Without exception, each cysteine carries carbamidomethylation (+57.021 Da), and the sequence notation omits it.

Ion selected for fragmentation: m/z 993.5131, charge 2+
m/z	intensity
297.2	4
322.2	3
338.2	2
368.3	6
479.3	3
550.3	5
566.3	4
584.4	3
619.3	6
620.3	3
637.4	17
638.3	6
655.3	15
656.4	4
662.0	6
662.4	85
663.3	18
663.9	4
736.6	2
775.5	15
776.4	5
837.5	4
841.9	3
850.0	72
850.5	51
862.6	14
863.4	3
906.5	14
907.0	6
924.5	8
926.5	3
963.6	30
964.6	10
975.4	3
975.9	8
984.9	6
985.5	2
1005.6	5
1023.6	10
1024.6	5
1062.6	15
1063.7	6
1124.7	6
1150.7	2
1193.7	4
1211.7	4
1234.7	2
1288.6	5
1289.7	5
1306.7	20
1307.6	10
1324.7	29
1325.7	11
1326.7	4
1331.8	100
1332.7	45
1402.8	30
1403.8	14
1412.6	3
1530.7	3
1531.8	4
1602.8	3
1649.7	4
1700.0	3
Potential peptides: {"SSLPAQAPTAVTSLPNEFR": 0.99}
Formula: C87H140N24O29
Calculated monoisotopic mass: 1985.0218 Da
Error: -5.1 ppm
Bond coverage: 10 of 18
From protein: Mitochondrial-processing peptidase subunit beta (AB1Y20_022992, A0AB34JEX8)
Protein positions: 18-36
Protein's organism: Prymnesium parvum
Residues the ladder does not order: S1-L3, P4-Q6, T9-A10, P15-E17, F18-R19
Annotated peaks: {"322.2": "y2", "368.3": "b4-NH3", "566.3": "b6-H2O", "584.4": "b6", "637.4": "b7-H2O", "655.3": "b7", "656.4": "b7 13C", "662.4": "y5", "663.3": "y5 13C", "775.5": "y6", "776.4": "y6 13C", "850.0": "y16++", "862.6": "y7", "906.5": "b10-H2O or y17++", "924.5": "b10", "963.6": "y8", "964.6": "y8 13C", "1005.6": "b11-H2O", "1023.6": "b11", "1024.6": "b11 13C", "1062.6": "y9", "1063.7": "y9 13C", "1124.7": "b12", "1193.7": "b13-H2O", "1211.7": "b13", "1234.7": "y11", "1306.7": "b14-H2O", "1307.6": "b14-H2O 13C", "1324.7": "b14", "1325.7": "b14 13C", "1331.8": "y12", "1332.7": "y12 13C", "1402.8": "y13"}

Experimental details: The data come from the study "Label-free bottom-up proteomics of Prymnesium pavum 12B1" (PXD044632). Organism of origin: Prymnesium parvum. Sample conditions: strain: 12B1; material: lyophilized cell pellet; extract: tryptic peptides (urea/SDS lysate). The digesting enzyme was trypsin. Instrument: Orbitrap Fusion (fragmentation by CID). Expect fragment mass errors of up to 0.5 m/z.